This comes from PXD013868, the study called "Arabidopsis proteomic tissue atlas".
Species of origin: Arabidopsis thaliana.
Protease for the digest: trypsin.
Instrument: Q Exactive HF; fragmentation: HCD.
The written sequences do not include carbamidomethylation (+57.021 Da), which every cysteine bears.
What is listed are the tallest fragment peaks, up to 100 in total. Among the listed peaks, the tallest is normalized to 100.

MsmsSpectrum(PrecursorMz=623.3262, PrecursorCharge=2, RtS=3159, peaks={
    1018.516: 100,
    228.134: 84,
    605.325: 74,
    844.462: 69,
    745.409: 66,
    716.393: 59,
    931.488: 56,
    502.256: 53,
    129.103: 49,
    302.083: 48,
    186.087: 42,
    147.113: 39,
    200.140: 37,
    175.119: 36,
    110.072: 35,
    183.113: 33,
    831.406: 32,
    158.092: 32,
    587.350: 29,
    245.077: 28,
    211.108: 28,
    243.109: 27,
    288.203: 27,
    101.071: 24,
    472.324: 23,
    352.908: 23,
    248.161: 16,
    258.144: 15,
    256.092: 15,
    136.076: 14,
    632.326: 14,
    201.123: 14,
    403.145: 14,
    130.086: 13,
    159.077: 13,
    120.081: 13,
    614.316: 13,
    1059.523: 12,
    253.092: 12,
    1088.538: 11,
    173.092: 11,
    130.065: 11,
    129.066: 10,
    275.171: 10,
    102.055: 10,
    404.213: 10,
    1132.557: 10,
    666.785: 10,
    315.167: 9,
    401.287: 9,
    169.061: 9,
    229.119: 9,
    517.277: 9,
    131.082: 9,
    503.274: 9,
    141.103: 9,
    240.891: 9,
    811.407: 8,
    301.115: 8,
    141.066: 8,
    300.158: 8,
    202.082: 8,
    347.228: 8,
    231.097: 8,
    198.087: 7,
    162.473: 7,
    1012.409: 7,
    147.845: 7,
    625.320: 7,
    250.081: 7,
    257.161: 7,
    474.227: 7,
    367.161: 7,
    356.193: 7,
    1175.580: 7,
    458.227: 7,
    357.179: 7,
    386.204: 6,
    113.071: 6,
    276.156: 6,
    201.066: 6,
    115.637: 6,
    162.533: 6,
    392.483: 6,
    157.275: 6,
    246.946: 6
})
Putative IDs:
#1 LNSSQEDAILR 0.99
Modifications: none; Chemical formula: C51H88N16O20; Error: +1.4 ppm; Share of listed intensity explained: 35%; Bonds covered: 9 of 10; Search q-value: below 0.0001; Order not shown by the fragments: S4-Q5
Assigned peaks: 101.071 -> Q immonium; 102.055 -> E immonium; 158.092 -> y1-NH3; 175.119 -> y1; 200.140 -> a2; 211.108 -> b2-NH3; 228.134 -> b2; 288.203 -> y2; 300.158 -> int(DAI); 315.167 -> b3; 401.287 -> y3; 472.324 -> y4; 587.350 -> y5; 614.316 -> parent-H2O 2+; 716.393 -> y6; 931.488 -> y8; 1018.516 -> y9; 1132.557 -> y10
Looks chimeric with: ASDEVLEVEQK, 2+, precursor 623.81. Ions: 147.113 -> y1; 159.077 -> b2; 275.171 -> y2; 403.145 -> b4; 404.213 -> y3; 632.326 -> y5; 745.409 -> y6; 1175.580 -> y10